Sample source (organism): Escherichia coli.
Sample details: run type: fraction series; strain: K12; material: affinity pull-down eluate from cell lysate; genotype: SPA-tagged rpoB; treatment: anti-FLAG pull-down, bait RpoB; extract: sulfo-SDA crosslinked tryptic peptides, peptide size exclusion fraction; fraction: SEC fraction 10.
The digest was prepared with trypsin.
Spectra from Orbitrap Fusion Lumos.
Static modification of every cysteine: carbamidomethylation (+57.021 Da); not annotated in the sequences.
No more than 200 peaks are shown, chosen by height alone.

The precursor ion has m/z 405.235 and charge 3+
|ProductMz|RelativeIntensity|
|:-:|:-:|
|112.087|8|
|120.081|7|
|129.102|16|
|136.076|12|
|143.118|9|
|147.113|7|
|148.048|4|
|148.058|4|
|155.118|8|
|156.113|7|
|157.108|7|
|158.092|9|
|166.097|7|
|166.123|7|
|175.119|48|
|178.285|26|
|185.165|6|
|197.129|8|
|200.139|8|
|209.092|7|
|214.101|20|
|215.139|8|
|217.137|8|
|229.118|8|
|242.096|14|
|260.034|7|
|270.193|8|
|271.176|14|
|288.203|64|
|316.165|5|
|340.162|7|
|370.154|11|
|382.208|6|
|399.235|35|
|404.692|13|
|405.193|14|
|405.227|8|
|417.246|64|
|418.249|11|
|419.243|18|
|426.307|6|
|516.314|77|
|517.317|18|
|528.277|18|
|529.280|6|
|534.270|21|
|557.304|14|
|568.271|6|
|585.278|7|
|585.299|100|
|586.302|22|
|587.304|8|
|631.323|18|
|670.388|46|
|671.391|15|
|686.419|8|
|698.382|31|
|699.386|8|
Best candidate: RLEEGLVELR
How sure: firm
Modifications: none; Formula: C52H92N16O17; Monoisotopic mass: 1212.6826 Da; Intensity explained: 67%; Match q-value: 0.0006; Protein: C4-dicarboxylate transporter DcuA (dcuA, P0ABN7); Protein's organism: Escherichia coli; Neutral mass: 1212.683 Da; Order taken from the database: R1-L2
Matched peaks:
- 175.119: y1
- 288.203: y2
- 417.246: y3
- 516.314: y4
- 686.419: y6
- 270.193: b2
- 399.235: b3
- 528.277: b4
- 585.299: b5
- 698.382: b6
- 157.108: y1-H2O
- 158.092: y1-NH3
- 271.176: y2-NH3
- 382.208: b3-NH3
- 568.271: b5-NH3
- 557.304: a5
- 670.388: a6
- 229.118: internal-VE
- 112.087: R-NH3 immonium
- 418.249: y3 M+1
- 517.317: y4 M+1
- 529.280: b4 M+1
- 586.302: b5 M+1
- 587.304: b5 M+2
- 671.391: a6 M+1
- 699.386: b6 M+1